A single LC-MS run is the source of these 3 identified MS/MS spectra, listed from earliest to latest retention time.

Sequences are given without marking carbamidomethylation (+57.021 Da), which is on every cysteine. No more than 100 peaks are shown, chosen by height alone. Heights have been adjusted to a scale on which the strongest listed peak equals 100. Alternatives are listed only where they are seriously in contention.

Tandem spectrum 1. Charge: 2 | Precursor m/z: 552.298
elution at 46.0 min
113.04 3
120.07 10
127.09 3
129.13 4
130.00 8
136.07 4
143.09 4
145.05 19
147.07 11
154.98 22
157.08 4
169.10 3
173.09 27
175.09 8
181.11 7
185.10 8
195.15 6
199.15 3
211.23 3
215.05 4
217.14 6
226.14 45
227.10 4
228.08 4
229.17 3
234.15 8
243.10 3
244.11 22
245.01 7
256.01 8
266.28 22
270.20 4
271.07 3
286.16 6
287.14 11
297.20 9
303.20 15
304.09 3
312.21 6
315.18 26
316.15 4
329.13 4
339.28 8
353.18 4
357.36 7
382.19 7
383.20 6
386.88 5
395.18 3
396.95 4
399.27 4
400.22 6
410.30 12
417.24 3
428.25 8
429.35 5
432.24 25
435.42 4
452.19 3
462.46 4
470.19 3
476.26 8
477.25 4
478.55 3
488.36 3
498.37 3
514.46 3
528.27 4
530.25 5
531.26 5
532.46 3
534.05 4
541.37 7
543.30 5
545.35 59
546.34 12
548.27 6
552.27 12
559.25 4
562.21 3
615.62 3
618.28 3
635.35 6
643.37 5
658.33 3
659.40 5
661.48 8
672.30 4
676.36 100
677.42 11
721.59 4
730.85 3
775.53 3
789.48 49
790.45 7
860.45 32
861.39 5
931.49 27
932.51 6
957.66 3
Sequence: ATAALMLERQ (99%)
Mods: none | Share of listed intensity explained: 62% | Cleavages seen: 8 of 9 | Order not fixed by the main ion series: A1-T2
Assigned peaks: y5 676.36, y4 545.35, y6 789.48, b3-H2O 226.14, y7 860.45, b2 173.09, y8 931.49, b4 315.18, y3 432.24, b2-H2O 154.98, b3 244.11, a2 145.05, y2 303.20, y4 isotope 546.34, b5-H2O 410.30, y5 isotope 677.42, y1 147.07, a4 287.14, b4-H2O 297.20, b5 428.25, b6-H2O 541.37, y6 isotope 790.45, y2-NH3 286.16, y8 isotope 932.51, y7 isotope 861.39, b7 672.30, y4-NH3 528.27, b6 559.25, y5-H2O 658.33

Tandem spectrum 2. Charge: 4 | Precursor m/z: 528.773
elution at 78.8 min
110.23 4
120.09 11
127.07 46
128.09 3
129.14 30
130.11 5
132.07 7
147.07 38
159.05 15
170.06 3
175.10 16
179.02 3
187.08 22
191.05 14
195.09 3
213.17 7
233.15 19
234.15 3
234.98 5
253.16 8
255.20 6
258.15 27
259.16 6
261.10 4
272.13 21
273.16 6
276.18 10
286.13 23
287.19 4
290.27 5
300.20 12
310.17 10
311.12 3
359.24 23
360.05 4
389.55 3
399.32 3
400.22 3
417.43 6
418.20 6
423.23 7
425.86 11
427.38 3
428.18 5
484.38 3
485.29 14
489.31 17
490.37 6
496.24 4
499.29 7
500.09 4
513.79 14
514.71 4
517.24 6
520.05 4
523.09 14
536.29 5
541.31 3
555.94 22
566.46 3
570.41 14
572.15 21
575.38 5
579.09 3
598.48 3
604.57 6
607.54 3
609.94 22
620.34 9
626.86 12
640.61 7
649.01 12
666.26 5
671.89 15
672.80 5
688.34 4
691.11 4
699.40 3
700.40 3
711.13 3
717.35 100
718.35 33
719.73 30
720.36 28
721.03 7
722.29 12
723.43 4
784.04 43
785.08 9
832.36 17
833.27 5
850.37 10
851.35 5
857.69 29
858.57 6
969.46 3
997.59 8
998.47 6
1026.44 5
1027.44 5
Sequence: VWIFKGEILGHDPMAQDR (99%)
Mods: none | Share of listed intensity explained: 50% | Cleavages seen: 15 of 17 | Order not fixed by the main ion series: G6-E7, A15-Q16
Assigned peaks: y6 717.35, y14²⁺ 784.04, y6 isotope 718.35, y13²⁺ 719.73, y15²⁺ 857.69, a2 258.15, y6²⁺ 359.24, b2 286.13, y16³⁺ 609.94, y15³⁺ or b10²⁺ 572.15, y2-H2O 272.13, y4 489.31, y7 832.36, y1 175.10, y17³⁺ 671.89, imm(W) 159.05, y14³⁺ 523.09, y10²⁺ 570.41, y9²⁺ 513.79, y8²⁺ 485.29, y11²⁺ 626.86, imm(F) 120.09, y5 620.34, y4 isotope 490.37, y7 isotope 833.27, y9 1026.44, y2 290.27, b3 399.32

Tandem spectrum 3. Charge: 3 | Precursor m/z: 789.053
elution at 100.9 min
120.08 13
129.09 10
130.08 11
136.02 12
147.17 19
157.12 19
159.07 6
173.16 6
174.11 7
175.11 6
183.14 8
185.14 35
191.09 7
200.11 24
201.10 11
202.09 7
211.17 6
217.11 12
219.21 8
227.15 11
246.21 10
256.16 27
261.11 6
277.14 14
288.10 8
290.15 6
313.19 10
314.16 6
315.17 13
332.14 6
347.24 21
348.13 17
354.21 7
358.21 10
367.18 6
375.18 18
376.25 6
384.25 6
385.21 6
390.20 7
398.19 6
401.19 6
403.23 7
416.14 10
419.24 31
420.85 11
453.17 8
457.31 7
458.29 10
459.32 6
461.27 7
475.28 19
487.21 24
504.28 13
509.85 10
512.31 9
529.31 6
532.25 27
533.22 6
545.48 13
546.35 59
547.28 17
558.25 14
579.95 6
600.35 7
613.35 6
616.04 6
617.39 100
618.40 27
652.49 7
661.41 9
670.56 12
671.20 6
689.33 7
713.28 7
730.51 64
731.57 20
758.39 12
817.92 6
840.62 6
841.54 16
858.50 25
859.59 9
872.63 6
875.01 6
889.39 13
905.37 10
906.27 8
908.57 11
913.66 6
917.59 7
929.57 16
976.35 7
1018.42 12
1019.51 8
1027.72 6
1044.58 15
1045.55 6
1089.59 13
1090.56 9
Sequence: IAAFEPEMEAMTDAQLAAQTVK (99%)
Mods: none | Share of listed intensity explained: 59% | Cleavages seen: 18 of 21 | Order not fixed by the main ion series: I1-A2, P6-E7, M11-T12
Assigned peaks: y6 617.39, y7 730.51, y5 546.35, b2 185.14, b5 532.25, b3 256.16, y6 isotope 618.40, y8 858.50, y3 347.24, y7 isotope 731.57, y1 147.17, y4 475.28, a2 157.12, y5 isotope 547.28, y8-NH3 841.54, y9 929.57, y10 1044.58, b8 889.39, b10 1089.59, imm(F) 120.08, a5 504.28, b9 1018.42, b7 758.39, y1-NH3 130.08, y17-H2O²⁺ 908.57, y1-H2O 129.09, y4-NH3 458.29, y2 246.21, b12²⁺ 661.41, b10 isotope 1090.56, y8 isotope 859.59, b9 isotope 1019.51, y17²⁺ 917.59, b4 403.23, y3²⁺ 174.11, y4-H2O 457.31, y6-NH3 600.35, b4-H2O 385.21, b5 isotope 533.22, y10 isotope 1045.55, y5-NH3 529.31, b16²⁺ 875.01

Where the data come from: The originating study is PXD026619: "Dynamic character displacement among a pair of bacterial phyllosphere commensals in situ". Organisms in this study: Rhizobium sp. Leaf68 and Sphingomonas sp. Leaf257. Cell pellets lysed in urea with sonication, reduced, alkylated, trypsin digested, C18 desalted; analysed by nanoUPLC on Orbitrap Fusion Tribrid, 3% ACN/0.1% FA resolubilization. The enzyme used for digestion was trypsin. Peptides were fragmented with HCD and the spectra were recorded on Orbitrap Fusion. Fragments were measured at unit resolution, so match them within 0.5 m/z.